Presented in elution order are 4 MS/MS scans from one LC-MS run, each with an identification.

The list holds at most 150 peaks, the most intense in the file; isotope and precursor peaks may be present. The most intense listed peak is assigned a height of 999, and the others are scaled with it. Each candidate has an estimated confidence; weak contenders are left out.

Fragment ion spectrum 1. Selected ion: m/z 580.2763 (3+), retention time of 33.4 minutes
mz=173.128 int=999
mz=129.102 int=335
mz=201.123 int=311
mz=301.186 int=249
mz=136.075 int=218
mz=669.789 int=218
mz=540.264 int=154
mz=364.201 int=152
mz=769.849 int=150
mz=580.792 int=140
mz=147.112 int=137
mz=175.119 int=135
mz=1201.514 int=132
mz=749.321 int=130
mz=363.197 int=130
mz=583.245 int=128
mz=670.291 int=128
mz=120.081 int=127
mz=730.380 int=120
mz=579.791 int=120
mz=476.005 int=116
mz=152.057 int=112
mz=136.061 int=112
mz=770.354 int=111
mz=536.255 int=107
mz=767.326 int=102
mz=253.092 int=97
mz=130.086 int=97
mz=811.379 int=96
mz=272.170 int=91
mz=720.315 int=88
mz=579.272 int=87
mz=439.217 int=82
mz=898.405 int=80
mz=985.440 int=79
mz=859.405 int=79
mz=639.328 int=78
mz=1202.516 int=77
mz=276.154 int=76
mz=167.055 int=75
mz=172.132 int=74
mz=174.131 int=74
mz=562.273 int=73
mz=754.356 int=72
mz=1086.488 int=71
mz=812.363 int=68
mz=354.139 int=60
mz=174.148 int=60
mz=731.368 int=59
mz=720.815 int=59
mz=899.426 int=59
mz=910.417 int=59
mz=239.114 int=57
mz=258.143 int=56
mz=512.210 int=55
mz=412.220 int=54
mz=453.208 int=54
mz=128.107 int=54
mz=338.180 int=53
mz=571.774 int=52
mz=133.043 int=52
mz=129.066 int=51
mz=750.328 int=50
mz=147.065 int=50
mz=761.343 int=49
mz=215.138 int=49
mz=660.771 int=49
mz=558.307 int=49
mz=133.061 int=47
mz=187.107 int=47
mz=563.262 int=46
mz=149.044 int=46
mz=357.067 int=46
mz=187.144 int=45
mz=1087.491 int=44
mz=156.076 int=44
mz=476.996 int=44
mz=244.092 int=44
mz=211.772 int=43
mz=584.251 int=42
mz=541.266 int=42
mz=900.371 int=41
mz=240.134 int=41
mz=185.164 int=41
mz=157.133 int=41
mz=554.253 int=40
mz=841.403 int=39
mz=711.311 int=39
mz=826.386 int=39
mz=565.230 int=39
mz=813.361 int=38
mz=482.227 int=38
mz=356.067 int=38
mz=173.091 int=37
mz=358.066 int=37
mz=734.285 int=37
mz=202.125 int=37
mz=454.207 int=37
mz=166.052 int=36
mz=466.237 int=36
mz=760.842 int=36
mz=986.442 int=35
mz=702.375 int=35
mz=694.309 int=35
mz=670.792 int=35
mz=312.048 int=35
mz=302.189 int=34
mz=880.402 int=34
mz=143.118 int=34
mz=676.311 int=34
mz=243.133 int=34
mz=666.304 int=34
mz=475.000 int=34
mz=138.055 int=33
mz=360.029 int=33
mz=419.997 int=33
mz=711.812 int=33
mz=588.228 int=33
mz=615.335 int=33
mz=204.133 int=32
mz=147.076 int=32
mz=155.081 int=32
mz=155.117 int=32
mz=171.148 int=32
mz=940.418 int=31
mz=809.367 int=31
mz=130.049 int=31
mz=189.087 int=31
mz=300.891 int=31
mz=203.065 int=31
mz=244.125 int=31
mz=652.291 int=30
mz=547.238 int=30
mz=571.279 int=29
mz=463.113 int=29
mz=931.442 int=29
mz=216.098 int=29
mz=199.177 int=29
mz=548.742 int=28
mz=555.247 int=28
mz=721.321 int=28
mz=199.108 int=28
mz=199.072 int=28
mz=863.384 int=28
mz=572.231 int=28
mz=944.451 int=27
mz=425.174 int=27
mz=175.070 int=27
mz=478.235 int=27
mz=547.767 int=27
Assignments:
mz,ion
147.112,y1
204.133,y2
301.186,y3
615.335,y6
730.380,y7
859.405,y8
173.091,b2
425.174,b4
512.210,b5
583.245,b6
767.326,b8
880.402,b9
129.102,y1-H2O
130.086,y1-NH3
187.107,y2-NH3
412.220,y4-NH3
841.403,y8-H2O
478.235,y9-NH3(2+)
155.081,b2-H2O
565.230,b6-H2O
749.321,b8-H2O
863.384,b9-NH3
711.311,b14-NH3(2+)
555.247,a6
302.189,y3+i
584.251,b6+i
711.812,b14-NH3(2+)+i
750.328,b8-H2O+i
Best candidate: TAN(deam)HSAPSLEN(deam)SVQPGK (0.85); anything else (0.15)

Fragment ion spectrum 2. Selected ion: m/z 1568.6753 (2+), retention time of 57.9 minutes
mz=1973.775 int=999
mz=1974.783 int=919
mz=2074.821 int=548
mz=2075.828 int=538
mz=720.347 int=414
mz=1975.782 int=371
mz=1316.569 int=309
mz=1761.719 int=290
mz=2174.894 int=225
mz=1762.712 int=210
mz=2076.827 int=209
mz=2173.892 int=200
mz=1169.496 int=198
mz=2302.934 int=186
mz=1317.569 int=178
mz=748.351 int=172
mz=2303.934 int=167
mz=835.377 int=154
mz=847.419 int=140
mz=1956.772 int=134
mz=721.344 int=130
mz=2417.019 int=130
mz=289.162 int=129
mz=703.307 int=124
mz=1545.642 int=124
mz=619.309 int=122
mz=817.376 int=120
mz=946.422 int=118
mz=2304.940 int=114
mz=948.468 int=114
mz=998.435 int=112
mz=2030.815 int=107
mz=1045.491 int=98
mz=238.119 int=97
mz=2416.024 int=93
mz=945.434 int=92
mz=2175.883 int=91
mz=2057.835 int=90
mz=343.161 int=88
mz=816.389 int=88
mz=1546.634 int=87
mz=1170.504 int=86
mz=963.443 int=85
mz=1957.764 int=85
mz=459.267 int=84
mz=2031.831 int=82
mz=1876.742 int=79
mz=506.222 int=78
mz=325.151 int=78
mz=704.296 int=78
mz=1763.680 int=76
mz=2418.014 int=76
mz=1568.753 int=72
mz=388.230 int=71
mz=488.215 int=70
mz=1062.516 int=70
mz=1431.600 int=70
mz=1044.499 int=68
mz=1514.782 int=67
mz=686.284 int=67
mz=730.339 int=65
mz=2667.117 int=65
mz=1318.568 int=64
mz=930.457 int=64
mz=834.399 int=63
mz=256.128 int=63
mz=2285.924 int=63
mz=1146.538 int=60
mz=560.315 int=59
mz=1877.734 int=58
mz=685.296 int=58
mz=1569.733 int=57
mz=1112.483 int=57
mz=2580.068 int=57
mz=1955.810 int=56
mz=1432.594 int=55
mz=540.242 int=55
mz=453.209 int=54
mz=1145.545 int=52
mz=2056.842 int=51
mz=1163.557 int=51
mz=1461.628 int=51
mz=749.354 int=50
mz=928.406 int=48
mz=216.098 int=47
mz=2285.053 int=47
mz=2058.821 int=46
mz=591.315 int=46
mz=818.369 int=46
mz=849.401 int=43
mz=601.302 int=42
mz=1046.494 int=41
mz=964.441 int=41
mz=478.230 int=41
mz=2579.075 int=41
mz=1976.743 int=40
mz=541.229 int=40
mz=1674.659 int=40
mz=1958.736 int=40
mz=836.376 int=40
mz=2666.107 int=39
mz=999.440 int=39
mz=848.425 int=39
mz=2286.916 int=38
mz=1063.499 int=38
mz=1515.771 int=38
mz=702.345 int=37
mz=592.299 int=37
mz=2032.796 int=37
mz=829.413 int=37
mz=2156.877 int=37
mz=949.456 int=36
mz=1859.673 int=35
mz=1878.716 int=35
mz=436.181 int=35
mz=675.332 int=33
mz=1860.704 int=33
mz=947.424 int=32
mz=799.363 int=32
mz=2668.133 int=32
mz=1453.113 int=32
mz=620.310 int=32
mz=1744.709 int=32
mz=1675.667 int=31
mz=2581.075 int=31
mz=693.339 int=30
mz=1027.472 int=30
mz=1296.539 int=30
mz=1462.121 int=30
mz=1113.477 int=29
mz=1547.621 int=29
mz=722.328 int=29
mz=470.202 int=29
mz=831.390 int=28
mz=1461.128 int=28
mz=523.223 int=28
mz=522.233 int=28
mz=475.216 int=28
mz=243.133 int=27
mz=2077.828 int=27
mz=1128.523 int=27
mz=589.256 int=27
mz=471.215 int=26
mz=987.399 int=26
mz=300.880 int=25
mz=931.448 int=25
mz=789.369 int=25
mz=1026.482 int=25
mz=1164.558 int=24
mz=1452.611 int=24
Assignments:
mz,ion
289.162,y2
388.230,y3
459.267,y4
560.315,y5
835.377,y7
998.435,y8
1112.483,y9
1169.496,y10
1316.569,y11
1431.600,y12
1545.642,y13
1674.659,y14
1761.719,y15
1876.742,y16
1973.775,y17
987.399,y17(2+)
2074.821,y18
2173.892,y19
2302.934,y20
2579.075,y22
2666.107,y23
1461.128,y26(2+)
216.098,b2
471.215,b5
834.399,b8
963.443,b9
1062.516,b10
1163.557,b11
2416.024,b22
1744.709,y15-NH3
1955.810,y17-H2O
1956.772,y17-NH3
2056.842,y18-H2O
2057.835,y18-NH3
2156.877,y19-NH3
2285.924,y20-NH3
453.209,b5-H2O
540.242,b6-H2O
541.229,b6-NH3
703.307,b7-H2O
704.296,b7-NH3
816.389,b8-H2O
817.376,b8-NH3
945.434,b9-H2O
946.422,b9-NH3
1044.499,b10-H2O
1045.491,b10-NH3
1145.545,b11-H2O
1146.538,b11-NH3
238.119,PSA-H2O internal
243.133,LE internal
256.128,PSA internal
343.161,PSAS internal
506.222,PSASY internal
619.309,PSASYL internal
620.310,PSASYL internal+i
836.376,y7+i
947.424,b9-NH3+i
964.441,b9+i
999.440,y8+i
1046.494,b10-NH3+i
1113.477,y9+i
1164.558,b11+i
1170.504,y10+i
1317.569,y11+i
1318.568,y11+2i
1432.594,y12+i
1461.628,y26(2+)+i
1462.121,y26(2+)+2i
1546.634,y13+i
1675.667,y14+i
1762.712,y15+i
1877.734,y16+i
1957.764,y17-NH3+i
1974.783,y17+i
1975.782,y17+2i
2075.828,y18+i
2076.827,y18+2i
2077.828,y18+3i
2174.894,y19+i
2175.883,y19+2i
2286.916,y20-NH3+i
2303.934,y20+i
2304.940,y20+2i
2417.019,b22+i
2418.014,b22+2i
2580.068,y22+i
2581.075,y22+2i
2667.117,y23+i
2668.133,y23+2i
Best candidate: NTPSASYLEVTPDSENDFGNYNC[+58.0055]TAVNR (0.90)

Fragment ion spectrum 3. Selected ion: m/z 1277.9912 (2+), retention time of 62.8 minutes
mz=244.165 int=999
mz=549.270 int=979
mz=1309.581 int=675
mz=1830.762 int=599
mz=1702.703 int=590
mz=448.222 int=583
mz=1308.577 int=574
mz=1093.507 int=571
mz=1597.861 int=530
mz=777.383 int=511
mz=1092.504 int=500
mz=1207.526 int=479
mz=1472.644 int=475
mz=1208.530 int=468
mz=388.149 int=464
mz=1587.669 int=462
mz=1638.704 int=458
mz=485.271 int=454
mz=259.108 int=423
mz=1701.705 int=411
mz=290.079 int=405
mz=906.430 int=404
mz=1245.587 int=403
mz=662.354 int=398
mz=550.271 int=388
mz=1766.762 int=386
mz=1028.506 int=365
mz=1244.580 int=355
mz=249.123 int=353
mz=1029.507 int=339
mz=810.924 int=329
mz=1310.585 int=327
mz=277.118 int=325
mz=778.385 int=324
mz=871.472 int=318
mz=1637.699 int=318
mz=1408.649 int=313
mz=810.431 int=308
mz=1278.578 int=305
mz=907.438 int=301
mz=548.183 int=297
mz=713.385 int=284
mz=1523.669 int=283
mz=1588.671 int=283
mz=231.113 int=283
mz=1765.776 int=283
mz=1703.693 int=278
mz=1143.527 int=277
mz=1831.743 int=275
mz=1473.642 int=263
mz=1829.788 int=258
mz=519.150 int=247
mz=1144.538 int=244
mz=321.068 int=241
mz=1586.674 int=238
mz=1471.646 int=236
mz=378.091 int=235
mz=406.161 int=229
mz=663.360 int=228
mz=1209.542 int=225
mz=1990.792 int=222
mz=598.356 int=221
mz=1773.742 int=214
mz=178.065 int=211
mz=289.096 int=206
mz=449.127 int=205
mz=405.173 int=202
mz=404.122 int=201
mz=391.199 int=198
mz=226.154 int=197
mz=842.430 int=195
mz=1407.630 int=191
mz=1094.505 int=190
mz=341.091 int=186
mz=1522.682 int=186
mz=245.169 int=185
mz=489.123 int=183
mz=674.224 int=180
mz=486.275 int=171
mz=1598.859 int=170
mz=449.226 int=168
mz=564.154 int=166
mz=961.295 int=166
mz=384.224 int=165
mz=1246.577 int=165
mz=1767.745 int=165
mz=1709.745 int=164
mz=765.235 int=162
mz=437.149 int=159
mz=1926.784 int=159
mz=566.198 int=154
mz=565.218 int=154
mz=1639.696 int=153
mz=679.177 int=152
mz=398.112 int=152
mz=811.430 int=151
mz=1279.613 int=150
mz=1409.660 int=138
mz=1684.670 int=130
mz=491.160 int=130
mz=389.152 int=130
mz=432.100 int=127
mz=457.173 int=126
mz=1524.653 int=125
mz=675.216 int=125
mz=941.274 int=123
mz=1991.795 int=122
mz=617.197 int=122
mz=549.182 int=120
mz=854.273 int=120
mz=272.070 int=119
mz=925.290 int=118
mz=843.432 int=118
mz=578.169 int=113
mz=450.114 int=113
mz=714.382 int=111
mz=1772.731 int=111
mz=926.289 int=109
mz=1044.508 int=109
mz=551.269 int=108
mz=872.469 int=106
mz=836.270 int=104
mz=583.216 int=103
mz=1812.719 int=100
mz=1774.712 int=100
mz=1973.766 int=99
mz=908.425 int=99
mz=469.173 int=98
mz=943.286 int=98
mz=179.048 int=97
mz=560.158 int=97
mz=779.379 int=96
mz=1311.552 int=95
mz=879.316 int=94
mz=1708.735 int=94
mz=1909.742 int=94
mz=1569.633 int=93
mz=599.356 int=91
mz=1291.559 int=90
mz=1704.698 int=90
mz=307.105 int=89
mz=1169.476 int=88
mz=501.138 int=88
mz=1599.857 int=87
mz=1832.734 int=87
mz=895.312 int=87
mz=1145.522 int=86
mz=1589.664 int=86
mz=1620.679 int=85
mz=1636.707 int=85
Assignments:
mz,ion
244.165,y2
391.199,y3
448.222,y4
549.270,y5
662.354,y6
777.383,y7
906.430,y8
1092.504,y9
1207.526,y10
1308.577,y11
1471.646,y12
277.118,b2
406.161,b3
226.154,y2-H2O
384.224,y4-CH4SO
485.271,y5-CH4SO
598.356,y6-CH4SO
713.385,y7-CH4SO
842.430,y8-CH4SO
1028.506,y9-CH4SO
1143.527,y10-CH4SO
1244.580,y11-CH4SO
1291.559,y11-NH3
259.108,b2-H2O
388.149,b3-H2O
249.123,a2
290.079,C[+58.0055]GA internal
404.122,C[+58.0055]GAN internal
245.169,y2+i
389.152,b3-H2O+i
449.226,y4+i
486.275,y5-CH4SO+i
550.271,y5+i
551.269,y5+2i
599.356,y6-CH4SO+i
663.360,y6+i
714.382,y7-CH4SO+i
778.385,y7+i
843.432,y8-CH4SO+i
907.438,y8+i
1029.507,y9-CH4SO+i
1093.507,y9+i
1094.505,y9+2i
1144.538,y10-CH4SO+i
1208.530,y10+i
1209.542,y10+2i
1245.587,y11-CH4SO+i
1309.581,y11+i
1310.585,y11+2i
Best candidate: EFEC[+58.0055]C[+58.0055]GANNYTDWEN[+0.9840]ITGM[+15.9949]PK (0.90)

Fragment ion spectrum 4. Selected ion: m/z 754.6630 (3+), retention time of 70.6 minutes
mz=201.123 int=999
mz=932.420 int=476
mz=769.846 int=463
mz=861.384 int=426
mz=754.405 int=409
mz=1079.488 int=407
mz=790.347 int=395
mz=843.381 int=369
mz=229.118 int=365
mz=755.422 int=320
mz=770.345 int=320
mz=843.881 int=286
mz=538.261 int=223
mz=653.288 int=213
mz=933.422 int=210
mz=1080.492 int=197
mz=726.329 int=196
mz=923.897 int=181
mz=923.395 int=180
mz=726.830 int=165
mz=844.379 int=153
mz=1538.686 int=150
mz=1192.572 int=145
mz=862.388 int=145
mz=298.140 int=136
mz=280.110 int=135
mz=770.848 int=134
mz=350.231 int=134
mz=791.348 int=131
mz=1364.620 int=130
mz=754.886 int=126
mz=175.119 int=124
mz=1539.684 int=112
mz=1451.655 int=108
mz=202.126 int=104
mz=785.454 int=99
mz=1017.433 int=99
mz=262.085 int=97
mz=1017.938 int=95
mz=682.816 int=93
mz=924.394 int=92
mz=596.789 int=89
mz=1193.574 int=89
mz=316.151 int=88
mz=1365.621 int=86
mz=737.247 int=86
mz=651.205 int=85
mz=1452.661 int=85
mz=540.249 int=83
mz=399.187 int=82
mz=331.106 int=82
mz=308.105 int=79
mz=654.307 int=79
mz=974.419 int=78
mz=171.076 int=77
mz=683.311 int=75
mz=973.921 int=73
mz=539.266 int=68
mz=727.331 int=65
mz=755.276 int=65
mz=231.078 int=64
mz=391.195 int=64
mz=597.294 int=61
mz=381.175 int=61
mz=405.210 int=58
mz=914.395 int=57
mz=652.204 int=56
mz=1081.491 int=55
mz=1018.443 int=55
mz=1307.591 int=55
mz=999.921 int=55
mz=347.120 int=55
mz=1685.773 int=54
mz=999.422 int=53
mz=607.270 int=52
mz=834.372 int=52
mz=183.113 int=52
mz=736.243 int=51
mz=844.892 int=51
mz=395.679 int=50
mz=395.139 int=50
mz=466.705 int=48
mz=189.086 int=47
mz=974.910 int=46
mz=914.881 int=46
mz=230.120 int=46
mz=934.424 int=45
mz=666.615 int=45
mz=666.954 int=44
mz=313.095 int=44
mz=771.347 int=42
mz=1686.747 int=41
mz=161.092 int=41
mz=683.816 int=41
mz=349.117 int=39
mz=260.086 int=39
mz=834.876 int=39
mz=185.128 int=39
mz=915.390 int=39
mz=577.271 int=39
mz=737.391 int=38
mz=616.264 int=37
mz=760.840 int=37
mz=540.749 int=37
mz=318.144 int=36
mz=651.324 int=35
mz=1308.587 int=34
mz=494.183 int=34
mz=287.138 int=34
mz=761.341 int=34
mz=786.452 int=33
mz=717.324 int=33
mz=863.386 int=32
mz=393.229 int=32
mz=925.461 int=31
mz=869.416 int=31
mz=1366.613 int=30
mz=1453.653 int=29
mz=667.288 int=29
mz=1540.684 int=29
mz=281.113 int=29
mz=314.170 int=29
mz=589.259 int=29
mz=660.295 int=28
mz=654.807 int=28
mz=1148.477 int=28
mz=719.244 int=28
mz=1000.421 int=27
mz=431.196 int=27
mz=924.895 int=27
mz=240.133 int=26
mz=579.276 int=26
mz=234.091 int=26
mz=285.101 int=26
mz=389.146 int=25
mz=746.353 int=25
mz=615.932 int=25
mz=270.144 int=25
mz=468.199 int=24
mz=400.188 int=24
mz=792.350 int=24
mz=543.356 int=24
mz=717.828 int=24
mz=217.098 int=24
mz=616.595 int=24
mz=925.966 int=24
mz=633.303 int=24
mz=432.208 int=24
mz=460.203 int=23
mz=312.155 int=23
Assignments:
mz,ion
175.119,y1
391.195,y3
538.261,y4
653.288,y5
790.347,y6
395.679,y6(2+)
861.384,y7
431.196,y7(2+)
932.420,y8
1079.488,y9
540.249,y9(2+)
1192.572,y10
596.789,y10(2+)
1307.591,y11
654.307,y11(2+)
1364.620,y12
682.816,y12(2+)
1451.655,y13
726.329,y13(2+)
1538.686,y14
769.846,y14(2+)
843.381,y15(2+)
287.138,y2-NH3
318.144,y5-H2O(2+)
717.324,y13-H2O(2+)
760.840,y14-H2O(2+)
834.372,y15-H2O(2+)
914.881,y16-H2O(2+)
298.140,b3-NH3
399.187,b4-NH3
161.092,ST-CO internal
171.076,ST-H2O internal
183.113,LS-H2O internal
189.086,ST internal
201.123,LS internal
229.118,DL internal
260.086,SGD internal
347.120,SSGD internal
202.126,LS internal+i
230.120,DL internal+i
400.188,b4-NH3+i
539.266,y4+i
540.749,y9(2+)+i
597.294,y10(2+)+i
654.807,y11(2+)+i
717.828,y13-H2O(2+)+i
726.830,y13(2+)+i
727.331,y13(2+)+2i
761.341,y14-H2O(2+)+i
770.345,y14(2+)+i
770.848,y14(2+)+2i
771.347,y14(2+)+3i
791.348,y6+i
792.350,y6+2i
834.876,y15-H2O(2+)+i
843.881,y15(2+)+i
844.379,y15(2+)+2i
862.388,y7+i
863.386,y7+2i
915.390,y16-H2O(2+)+i
933.422,y8+i
934.424,y8+2i
1080.492,y9+i
1081.491,y9+2i
1193.574,y10+i
1308.587,y11+i
1365.621,y12+i
1366.613,y12+2i
1452.661,y13+i
1453.653,y13+2i
1539.684,y14+i
1540.684,y14+2i
Best candidate: NLSTC[+58.0055]FSSGDLFAAHN[+0.9840]FSER (0.90)

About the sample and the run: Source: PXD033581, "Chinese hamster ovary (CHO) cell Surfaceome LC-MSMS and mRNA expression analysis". Taxon: Cricetulus griseus. The sample: strain: CHO cells; material: cells; extract: cell surface capture N-glycopeptides (biotin hydrazide, streptavidin, PNGaseF release). Proteins were subjected to digestion with trypsin. Instrument | Q Exactive HF-X.